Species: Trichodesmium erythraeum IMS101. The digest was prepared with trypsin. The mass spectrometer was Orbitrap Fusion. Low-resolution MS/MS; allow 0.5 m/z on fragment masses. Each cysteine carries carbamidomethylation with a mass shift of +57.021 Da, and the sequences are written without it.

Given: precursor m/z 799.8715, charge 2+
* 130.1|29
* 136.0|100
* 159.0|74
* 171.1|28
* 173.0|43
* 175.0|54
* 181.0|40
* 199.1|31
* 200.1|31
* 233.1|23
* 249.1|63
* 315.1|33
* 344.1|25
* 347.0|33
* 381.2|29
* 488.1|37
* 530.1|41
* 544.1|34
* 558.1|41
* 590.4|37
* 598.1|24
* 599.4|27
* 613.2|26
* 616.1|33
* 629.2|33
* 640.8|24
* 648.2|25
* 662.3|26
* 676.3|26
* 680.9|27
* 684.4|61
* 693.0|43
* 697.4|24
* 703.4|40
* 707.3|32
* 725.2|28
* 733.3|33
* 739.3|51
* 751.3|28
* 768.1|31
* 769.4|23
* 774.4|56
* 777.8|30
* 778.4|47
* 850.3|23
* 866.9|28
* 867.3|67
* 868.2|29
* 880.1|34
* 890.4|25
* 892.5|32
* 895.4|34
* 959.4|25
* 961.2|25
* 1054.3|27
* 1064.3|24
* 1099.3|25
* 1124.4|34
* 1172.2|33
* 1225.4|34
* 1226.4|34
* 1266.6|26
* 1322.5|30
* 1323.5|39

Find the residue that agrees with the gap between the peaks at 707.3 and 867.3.
The gap equals 160.0 and corresponds to cysteine (C) with carbamidomethylation, which has a residue mass of 160.0.

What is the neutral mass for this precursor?
Applying (m/z − 1.00728) × 2 yields 1597.728 Da.

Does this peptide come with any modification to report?
No modifications to list.

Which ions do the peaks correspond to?
159.0 imm. W; 867.3 y6; 249.1 a2; 1225.4 y9; 1124.4 y8; 544.1 y4; 707.3 y5; 1322.5 y10; 130.1 y1-NH3; 868.2 y6 13C; 381.2 y3; 613.2 y9²⁺; 850.3 y6-NH3

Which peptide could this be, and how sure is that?
YLPTAWCYYAYK
Reliability: 0.99
Not ruled out: none found

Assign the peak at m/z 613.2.
The peak at m/z 613.2 is assigned to y9²⁺, which represents the last 9 residues (TAWCYYAYK), charge 2+.